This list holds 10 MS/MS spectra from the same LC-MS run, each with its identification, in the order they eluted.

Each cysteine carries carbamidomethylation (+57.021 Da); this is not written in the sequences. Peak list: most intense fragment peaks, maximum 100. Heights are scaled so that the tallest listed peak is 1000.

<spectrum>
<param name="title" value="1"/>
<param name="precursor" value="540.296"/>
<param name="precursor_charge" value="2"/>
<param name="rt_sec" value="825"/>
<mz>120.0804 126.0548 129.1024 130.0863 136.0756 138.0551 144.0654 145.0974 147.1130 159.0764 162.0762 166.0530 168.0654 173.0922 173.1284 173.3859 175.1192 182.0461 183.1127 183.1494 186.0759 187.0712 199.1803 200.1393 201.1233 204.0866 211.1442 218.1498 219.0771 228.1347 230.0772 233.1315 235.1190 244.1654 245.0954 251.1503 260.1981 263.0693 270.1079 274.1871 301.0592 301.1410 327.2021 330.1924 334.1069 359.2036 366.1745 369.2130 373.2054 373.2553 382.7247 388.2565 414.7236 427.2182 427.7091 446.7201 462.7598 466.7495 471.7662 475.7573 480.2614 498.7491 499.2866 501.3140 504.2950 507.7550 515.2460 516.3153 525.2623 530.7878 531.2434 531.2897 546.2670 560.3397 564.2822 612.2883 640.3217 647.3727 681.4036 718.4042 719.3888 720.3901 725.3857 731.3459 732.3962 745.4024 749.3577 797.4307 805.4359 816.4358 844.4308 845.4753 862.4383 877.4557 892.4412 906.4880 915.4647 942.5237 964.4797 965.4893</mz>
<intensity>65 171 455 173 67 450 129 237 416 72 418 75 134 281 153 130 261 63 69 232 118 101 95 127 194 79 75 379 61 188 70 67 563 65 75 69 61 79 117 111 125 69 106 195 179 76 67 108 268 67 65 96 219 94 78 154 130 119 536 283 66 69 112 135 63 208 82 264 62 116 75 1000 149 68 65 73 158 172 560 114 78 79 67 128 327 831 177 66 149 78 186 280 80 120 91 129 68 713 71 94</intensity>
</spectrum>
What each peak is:
- 147.1130: y1
- 218.1498: y2
- 388.2565: y4
- 516.3153: y5
- 732.3962: y7
- 845.4753: y8
- 942.5237: y9
- 471.7662: y9++
- 235.1190: b2
- 564.2822: b5
- 749.3577: b7
- 862.4383: b8
- 129.1024: y1-H2O
- 130.0863: y1-NH3
- 200.1393: y2-H2O
- 201.1233: y2-NH3
- 499.2866: y5-NH3
- 414.7236: y8-NH3++
- 462.7598: y9-H2O++
- 330.1924: b3-H2O
- 546.2670: b5-H2O
- 731.3459: b7-H2O
- 366.1745: b7-H2O++
- 844.4308: b8-H2O
- 915.4647: b9-H2O
- 531.2897: parent-H2O++
- 427.2182: int PLTD
Best match: HPLTDQGIAK
Conf.: confident, 99%
Matched intensity: 42%
Bonds covered: 8 of 9
Observed mass: 1078.577 Da
Residues whose order the peaks leave open: T4-D5

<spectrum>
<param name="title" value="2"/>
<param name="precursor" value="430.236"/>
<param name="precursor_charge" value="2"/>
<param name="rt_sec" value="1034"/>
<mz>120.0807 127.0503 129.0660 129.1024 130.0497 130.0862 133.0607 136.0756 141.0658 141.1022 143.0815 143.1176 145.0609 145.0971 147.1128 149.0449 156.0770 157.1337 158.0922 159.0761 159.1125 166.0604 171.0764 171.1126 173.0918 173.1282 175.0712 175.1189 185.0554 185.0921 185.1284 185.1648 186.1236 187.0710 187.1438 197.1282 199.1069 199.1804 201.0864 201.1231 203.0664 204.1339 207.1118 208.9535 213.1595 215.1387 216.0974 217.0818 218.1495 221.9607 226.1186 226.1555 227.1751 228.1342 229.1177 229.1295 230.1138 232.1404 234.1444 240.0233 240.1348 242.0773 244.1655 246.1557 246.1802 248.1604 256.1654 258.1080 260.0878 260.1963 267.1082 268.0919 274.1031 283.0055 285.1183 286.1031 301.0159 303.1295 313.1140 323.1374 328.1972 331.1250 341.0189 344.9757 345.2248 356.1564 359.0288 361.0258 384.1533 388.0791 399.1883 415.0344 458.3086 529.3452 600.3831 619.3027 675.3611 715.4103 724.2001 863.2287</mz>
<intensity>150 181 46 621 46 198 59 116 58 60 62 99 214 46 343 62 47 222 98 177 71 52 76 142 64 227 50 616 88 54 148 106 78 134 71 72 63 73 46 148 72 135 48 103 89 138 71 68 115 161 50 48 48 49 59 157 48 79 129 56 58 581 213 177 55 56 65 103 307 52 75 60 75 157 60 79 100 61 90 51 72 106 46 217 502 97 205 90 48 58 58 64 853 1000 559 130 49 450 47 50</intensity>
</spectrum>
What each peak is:
- 175.1189: y1
- 246.1557: y2
- 345.2248: y3
- 458.3086: y4
- 529.3452: y5
- 600.3831: y6
- 715.4103: y7
- 145.0609: b2
- 260.0878: b3
- 331.1250: b4
- 158.0922: y1-NH3
- 229.1295: y2-NH3
- 328.1972: y3-NH3
- 127.0503: b2-H2O
- 242.0773: b3-H2O
- 313.1140: b4-H2O
- 384.1533: b5-H2O
- 303.1295: a4
- 143.0815: int AA
- 143.1176: int VA-CO
- 157.1337: int AL-CO
- 159.0761: int DA-CO
- 171.1126: int VA
- 175.0712: int SD-CO
- 185.0554: int SD-H2O
- 185.1284: int AL
- 185.1648: int LV-CO
- 187.0710: int DA
- 203.0664: int SD
- 213.1595: int LV
- 256.1654: int AAL
- 258.1080: int DAA
- 274.1031: int SDA
Best match: GSDAALVAR
Conf.: confident, 99%
Matched intensity: 54%
Bonds covered: 7 of 8
Observed mass: 858.457 Da
Residues whose order the peaks leave open: G1-S2

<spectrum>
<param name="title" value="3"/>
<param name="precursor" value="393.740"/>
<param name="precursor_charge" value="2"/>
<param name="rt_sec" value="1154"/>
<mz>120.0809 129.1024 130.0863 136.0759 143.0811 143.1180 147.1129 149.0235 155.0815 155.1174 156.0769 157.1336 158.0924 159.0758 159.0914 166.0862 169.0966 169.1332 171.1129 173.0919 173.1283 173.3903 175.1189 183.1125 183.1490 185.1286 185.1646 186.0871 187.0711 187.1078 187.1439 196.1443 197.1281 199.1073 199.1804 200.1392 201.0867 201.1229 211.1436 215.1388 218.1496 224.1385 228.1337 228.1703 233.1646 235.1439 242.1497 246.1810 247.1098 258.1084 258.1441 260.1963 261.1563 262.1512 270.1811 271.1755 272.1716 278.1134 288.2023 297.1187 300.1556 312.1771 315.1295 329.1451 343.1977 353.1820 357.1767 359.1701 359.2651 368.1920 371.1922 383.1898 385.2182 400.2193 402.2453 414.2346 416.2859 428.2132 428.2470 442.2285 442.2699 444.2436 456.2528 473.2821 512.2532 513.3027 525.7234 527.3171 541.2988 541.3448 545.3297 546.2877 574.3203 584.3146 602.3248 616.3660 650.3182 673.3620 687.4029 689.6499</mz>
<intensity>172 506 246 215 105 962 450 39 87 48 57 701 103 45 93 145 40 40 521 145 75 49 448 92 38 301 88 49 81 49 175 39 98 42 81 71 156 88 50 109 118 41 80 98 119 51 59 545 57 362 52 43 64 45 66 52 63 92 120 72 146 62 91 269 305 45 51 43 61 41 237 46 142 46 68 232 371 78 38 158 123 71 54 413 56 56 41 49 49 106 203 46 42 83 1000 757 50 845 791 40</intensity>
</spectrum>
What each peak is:
- 147.1129: y1
- 246.1810: y2
- 359.2651: y3
- 416.2859: y4
- 545.3297: y5
- 616.3660: y6
- 687.4029: y7
- 171.1129: b2
- 242.1497: b3
- 371.1922: b4
- 428.2132: b5
- 541.2988: b6
- 129.1024: y1-H2O
- 130.0863: y1-NH3
- 228.1703: y2-H2O
- 527.3171: y5-H2O
- 224.1385: b3-H2O
- 353.1820: b4-H2O
- 143.1180: a2
- 343.1977: a4
- 400.2193: a5
- 513.3027: a6
- 258.1084: int AEG
- 270.1811: int GIV
- 300.1556: int EGI
- 329.1451: int AAEG
Best match: VAAEGIVK
Conf.: confident, 99%
Matched intensity: 44%
Bonds covered: 7 of 7
Observed mass: 785.465 Da
Residues whose order the peaks leave open: none

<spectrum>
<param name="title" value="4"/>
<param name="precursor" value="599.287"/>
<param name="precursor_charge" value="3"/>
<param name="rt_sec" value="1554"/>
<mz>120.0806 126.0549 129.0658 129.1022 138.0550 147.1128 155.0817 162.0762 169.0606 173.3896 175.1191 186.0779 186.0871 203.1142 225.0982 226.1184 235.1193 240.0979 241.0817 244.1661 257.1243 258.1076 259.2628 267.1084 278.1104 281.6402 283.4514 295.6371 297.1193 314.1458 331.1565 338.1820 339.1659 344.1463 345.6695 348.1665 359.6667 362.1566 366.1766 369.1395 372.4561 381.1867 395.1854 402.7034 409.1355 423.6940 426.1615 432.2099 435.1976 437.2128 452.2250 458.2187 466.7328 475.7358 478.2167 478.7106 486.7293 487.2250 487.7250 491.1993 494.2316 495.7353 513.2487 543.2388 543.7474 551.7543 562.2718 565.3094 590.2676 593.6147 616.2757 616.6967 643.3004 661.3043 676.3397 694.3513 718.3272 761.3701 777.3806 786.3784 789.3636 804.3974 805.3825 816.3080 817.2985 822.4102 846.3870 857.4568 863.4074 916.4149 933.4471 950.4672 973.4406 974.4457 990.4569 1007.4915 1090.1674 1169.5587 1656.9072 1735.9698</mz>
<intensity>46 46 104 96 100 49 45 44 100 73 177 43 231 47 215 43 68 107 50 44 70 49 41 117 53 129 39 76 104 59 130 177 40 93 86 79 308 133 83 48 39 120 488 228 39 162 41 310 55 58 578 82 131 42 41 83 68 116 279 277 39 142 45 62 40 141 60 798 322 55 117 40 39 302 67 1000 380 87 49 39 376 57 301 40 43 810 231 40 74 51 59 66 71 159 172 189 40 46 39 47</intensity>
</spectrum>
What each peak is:
- 175.1191: y1
- 338.1820: y2
- 452.2250: y3
- 565.3094: y4
- 694.3513: y5
- 822.4102: y6
- 950.4672: y7
- 475.7358: y7++
- 1007.4915: y8
- 786.3784: y14++
- 225.0982: b2
- 362.1566: b3
- 491.1993: b4
- 590.2676: b5
- 295.6371: b5++
- 661.3043: b6
- 331.1565: b6++
- 718.3272: b7
- 359.6667: b7++
- 789.3636: b8
- 395.1854: b8++
- 846.3870: b9
- 423.6940: b9++
- 974.4457: b10
- 487.7250: b10++
- 551.7543: b11++
- 616.2757: b12++
- 435.1976: y3-NH3
- 676.3397: y5-H2O
- 339.1659: y5-NH3++
- 804.3974: y6-H2O
- 805.3825: y6-NH3
- 402.7034: y6-H2O++
- 933.4471: y7-NH3
- 466.7328: y7-H2O++
- 990.4569: y8-NH3
- 495.7353: y8-NH3++
- 777.3806: y14-H2O++
- 344.1463: b3-H2O
- 643.3004: b6-H2O
- 543.2388: b11-NH3++
- 562.2718: a5
- 761.3701: a8
- 593.6147: parent-NH3+++
- 129.0658: int AG
- 186.0871: int GQ
- 240.0979: int QE-H2O
- 257.1243: int QQ
- 258.1076: int QE
- 267.1084: int HE
- 314.1458: int GQQ
- 348.1665: int HEV-H2O
- 366.1766: int HEV
- 437.2128: int HEVA
Best match: SHHEVAGAGQQEINYR
Conf.: confident, 99%
Matched intensity: 78%
Bonds covered: 14 of 15
Observed mass: 1794.839 Da
Residues whose order the peaks leave open: S1-H2

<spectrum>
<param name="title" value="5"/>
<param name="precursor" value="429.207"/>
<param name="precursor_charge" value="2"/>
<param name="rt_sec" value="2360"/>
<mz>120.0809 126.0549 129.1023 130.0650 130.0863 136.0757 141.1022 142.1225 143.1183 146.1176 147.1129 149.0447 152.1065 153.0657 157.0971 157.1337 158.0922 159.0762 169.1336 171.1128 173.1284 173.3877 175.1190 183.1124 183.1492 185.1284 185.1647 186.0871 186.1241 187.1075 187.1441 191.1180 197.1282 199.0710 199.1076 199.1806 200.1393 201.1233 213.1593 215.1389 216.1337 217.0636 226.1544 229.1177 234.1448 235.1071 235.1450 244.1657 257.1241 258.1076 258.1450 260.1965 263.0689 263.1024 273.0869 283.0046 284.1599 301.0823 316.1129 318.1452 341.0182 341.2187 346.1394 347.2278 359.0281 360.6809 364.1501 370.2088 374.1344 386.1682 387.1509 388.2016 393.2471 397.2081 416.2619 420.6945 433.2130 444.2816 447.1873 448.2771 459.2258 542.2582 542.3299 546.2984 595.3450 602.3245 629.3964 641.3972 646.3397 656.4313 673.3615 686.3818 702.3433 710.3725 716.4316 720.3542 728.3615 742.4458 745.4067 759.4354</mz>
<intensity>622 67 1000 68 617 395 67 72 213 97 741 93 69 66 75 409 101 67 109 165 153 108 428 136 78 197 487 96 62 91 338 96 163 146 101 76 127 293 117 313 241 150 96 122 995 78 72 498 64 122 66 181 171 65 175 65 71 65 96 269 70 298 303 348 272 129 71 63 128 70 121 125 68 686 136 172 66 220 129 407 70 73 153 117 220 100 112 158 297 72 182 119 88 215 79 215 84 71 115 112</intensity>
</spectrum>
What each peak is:
- 147.1129: y1
- 234.1448: y2
- 347.2278: y3
- 448.2771: y4
- 595.3450: y5
- 710.3725: y6
- 263.0689: b2
- 129.1023: y1-H2O
- 130.0863: y1-NH3
- 216.1337: y2-H2O
- 199.0710: b2-CH4SO
- 346.1394: b3-CH4SO
- 447.1873: b4-CH4SO
- 397.2081: parent-CH4SO++
- 420.6945: parent-NH3++
- 364.1501: int DFT
- 120.0809: Imm-F
Best match: M(ox)DFTLSK
Conf.: confident, 99%
Matched intensity: 37%
Bonds covered: 6 of 6
Observed mass: 856.399 Da
Residues whose order the peaks leave open: none

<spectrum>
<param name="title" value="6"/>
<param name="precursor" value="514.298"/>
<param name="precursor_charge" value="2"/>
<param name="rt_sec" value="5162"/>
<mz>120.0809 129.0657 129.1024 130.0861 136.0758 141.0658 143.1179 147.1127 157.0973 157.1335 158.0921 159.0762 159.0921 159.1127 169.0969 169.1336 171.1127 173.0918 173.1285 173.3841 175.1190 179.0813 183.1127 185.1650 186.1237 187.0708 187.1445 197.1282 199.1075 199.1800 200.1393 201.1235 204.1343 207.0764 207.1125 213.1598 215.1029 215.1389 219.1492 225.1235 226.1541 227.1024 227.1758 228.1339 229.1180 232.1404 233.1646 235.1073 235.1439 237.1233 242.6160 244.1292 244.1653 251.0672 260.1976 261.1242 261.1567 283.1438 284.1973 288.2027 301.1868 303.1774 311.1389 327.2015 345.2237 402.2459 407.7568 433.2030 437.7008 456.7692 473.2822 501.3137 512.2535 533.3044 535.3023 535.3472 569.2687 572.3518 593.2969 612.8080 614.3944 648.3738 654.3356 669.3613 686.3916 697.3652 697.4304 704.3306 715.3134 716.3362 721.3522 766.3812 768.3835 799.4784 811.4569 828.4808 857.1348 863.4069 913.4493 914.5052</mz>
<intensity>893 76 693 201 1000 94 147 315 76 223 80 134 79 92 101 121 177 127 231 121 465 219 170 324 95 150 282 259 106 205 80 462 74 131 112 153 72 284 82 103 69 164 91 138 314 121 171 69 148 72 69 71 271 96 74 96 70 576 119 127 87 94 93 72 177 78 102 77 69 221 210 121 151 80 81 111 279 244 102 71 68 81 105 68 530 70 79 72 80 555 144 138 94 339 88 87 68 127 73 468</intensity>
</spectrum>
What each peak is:
- 175.1190: y1
- 288.2027: y2
- 345.2237: y3
- 473.2822: y4
- 572.3518: y5
- 686.3916: y6
- 799.4784: y7
- 914.5052: y8
- 229.1180: b2
- 158.0921: y1-NH3
- 669.3613: y6-NH3
- 201.1235: a2
Best match: IDINVQGIR
Conf.: confident, 99%
Matched intensity: 20%
Bonds covered: 8 of 8
Observed mass: 1026.581 Da
Residues whose order the peaks leave open: none

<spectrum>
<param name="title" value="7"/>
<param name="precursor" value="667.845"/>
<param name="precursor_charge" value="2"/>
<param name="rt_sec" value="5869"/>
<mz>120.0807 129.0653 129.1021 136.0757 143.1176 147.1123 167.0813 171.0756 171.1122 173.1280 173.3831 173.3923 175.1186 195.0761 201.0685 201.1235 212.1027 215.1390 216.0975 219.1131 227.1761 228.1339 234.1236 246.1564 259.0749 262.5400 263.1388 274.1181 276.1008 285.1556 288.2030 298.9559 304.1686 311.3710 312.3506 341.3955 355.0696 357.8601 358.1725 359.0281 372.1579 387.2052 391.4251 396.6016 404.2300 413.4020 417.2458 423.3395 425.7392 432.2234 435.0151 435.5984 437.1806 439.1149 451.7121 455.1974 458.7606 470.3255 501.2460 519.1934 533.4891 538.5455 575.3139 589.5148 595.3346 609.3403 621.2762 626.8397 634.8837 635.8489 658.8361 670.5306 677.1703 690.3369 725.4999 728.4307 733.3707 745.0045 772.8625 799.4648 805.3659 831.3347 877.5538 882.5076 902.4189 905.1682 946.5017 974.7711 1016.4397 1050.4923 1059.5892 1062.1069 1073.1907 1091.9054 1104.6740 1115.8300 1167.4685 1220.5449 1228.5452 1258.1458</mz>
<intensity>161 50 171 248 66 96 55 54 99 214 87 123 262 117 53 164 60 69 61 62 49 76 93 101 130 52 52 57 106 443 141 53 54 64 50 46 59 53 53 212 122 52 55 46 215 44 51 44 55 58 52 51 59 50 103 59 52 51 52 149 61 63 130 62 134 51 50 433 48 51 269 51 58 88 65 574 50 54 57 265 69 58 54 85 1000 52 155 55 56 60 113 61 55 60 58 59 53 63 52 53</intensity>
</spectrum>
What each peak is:
- 175.1186: y1
- 288.2030: y2
- 417.2458: y3
- 728.4307: y6
- 799.4648: y7
- 946.5017: y8
- 1059.5892: y9
- 276.1008: b2
- 805.3659: b7
- 882.5076: y8-CH4SO
- 212.1027: b2-CH4SO
- 259.0749: b2-NH3
- 372.1579: b3-NH3
- 519.1934: b4-NH3
- 635.8489: parent-CH4SO++
- 658.8361: parent-H2O++
Best match: QM(ox)IM(ox)APTLELR
Conf.: confident, 99%
Matched intensity: 25%
Bonds covered: 8 of 10
Observed mass: 1333.675 Da
Residues whose order the peaks leave open: Q1-M2, P6-T7

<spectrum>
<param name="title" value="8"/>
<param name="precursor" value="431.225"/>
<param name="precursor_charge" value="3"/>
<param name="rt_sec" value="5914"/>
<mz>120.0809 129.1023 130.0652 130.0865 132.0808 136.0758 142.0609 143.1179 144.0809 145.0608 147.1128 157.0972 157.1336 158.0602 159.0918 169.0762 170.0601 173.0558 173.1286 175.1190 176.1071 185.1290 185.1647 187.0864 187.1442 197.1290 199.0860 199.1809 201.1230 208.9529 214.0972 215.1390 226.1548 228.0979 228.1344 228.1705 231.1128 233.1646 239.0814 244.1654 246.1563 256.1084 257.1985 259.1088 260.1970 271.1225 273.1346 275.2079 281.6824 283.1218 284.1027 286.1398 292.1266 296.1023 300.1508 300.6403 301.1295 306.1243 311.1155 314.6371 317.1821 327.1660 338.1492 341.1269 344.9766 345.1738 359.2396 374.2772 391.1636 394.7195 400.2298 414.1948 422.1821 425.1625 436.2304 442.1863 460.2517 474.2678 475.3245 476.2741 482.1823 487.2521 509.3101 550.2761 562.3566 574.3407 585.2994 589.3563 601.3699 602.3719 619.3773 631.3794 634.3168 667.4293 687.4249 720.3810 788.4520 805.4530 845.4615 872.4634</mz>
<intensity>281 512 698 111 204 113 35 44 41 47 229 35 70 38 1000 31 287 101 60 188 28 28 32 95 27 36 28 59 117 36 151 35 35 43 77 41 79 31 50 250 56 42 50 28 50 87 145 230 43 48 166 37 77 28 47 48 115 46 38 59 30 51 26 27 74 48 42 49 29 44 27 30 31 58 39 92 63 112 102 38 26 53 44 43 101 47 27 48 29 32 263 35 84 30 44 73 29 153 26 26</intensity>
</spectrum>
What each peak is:
- 147.1128: y1
- 275.2079: y2
- 374.2772: y3
- 475.3245: y4
- 562.3566: y5
- 281.6824: y5++
- 619.3773: y6
- 805.4530: y7
- 301.1295: b2
- 129.1023: y1-H2O
- 130.0865: y1-NH3
- 257.1985: y2-H2O
- 601.3699: y6-H2O
- 394.7195: y7-NH3++
- 283.1218: b2-H2O
- 284.1027: b2-NH3
- 273.1346: a2
- 159.0918: Imm-W
Best match: WNWWGSTVKK
Conf.: confident, 99%
Matched intensity: 37%
Bonds covered: 8 of 9
Observed mass: 1290.653 Da
Residues whose order the peaks leave open: W1-N2

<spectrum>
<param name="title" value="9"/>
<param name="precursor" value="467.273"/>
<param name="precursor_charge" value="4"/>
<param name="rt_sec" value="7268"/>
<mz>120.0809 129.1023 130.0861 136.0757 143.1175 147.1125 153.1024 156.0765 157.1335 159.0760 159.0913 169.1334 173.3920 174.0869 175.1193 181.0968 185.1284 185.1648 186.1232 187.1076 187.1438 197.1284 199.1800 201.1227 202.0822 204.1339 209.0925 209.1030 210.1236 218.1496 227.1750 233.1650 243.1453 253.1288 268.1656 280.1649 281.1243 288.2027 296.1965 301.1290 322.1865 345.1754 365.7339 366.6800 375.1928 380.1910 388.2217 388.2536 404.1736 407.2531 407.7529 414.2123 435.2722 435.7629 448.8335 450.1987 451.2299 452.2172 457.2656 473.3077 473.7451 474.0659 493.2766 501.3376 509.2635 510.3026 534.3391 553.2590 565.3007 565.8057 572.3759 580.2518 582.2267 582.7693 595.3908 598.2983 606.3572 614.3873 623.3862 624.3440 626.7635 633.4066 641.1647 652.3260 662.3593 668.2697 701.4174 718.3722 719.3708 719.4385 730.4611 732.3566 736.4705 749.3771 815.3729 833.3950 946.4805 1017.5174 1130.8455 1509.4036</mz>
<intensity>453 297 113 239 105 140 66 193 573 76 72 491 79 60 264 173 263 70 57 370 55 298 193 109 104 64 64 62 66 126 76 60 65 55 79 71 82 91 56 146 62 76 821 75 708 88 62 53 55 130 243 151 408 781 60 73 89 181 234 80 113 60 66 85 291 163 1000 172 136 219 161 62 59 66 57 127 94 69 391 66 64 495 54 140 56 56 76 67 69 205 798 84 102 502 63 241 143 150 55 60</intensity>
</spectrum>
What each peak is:
- 147.1125: y1
- 218.1496: y2
- 718.3722: y6
- 833.3950: y7
- 946.4805: y8
- 473.7451: y8++
- 1017.5174: y9
- 509.2635: y9++
- 565.8057: y10++
- 243.1453: b2
- 510.3026: b5
- 623.3862: b6
- 736.4705: b7
- 129.1023: y1-H2O
- 130.0861: y1-NH3
- 201.1227: y2-NH3
- 322.1865: b3-H2O
- 435.2722: b4-H2O
- 493.2766: b5-NH3
- 606.3572: b6-NH3
- 719.4385: b7-NH3
- 595.3908: a6
Best match: KNPLGLIIALDENKEAK
Conf.: confident, 98%
Matched intensity: 21%
Bonds covered: 10 of 16
Observed mass: 1865.063 Da
Residues whose order the peaks leave open: K1-N2, P3-G5, E12-E15
Likely interfering peptide: AHLEFVEVLNVK [z=3] - b2 209.1030, b4 451.2299, y4 473.3077, y5 572.3759, b5 598.2983, y6 701.4174

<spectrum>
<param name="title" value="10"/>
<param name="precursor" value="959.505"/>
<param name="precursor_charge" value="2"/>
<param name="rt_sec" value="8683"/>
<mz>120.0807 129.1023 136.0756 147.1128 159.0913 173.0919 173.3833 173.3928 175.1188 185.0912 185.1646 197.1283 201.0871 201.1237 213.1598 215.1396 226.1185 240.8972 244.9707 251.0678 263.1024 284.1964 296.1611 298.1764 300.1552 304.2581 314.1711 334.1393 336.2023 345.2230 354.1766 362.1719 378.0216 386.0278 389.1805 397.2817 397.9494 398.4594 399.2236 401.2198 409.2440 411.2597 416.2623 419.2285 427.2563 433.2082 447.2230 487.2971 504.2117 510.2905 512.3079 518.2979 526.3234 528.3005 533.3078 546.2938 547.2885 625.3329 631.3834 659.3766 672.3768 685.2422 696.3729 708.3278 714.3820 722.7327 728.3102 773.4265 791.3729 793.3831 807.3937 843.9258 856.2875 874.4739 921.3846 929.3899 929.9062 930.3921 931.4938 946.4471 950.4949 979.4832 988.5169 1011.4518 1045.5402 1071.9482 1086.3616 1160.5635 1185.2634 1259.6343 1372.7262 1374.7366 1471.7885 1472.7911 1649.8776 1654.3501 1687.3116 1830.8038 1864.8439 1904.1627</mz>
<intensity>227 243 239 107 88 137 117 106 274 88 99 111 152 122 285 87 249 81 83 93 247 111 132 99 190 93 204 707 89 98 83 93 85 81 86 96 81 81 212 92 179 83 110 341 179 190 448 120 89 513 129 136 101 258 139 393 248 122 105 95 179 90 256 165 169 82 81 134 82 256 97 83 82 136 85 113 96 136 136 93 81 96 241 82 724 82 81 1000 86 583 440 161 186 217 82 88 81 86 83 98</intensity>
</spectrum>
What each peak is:
- 175.1188: y1
- 416.2623: y4
- 487.2971: y5
- 672.3768: y7
- 773.4265: y8
- 874.4739: y9
- 931.4938: y10
- 988.5169: y11
- 1045.5402: y12
- 1160.5635: y13
- 1259.6343: y14
- 1372.7262: y15
- 1471.7885: y16
- 263.1024: b2
- 334.1393: b3
- 447.2230: b4
- 546.2938: b5
- 659.3766: b6
- 419.2285: a4
- 518.2979: a5
- 631.3834: a6
- 950.4949: parent-H2O++
- 284.1964: int AIV
- 300.1552: int DAI
- 397.2817: int AIVL
- 399.2236: int DAIV
- 427.2563: int VLVD
- 120.0807: Imm-F
- 1472.7911: y16 13C
Best match: FDAIVLVDGGGTTGQAGAIR
Conf.: confident, 99%
Matched intensity: 47%
Bonds covered: 15 of 19
Observed mass: 1916.995 Da
Residues whose order the peaks leave open: F1-D2, G14-Q15, G17-I19

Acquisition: Sample details: organism: human gut microbiota; material: fecal microbes (stool). The proteins underwent trypsin digestion. MS/MS on Orbitrap Fusion, fragmentation by HCD.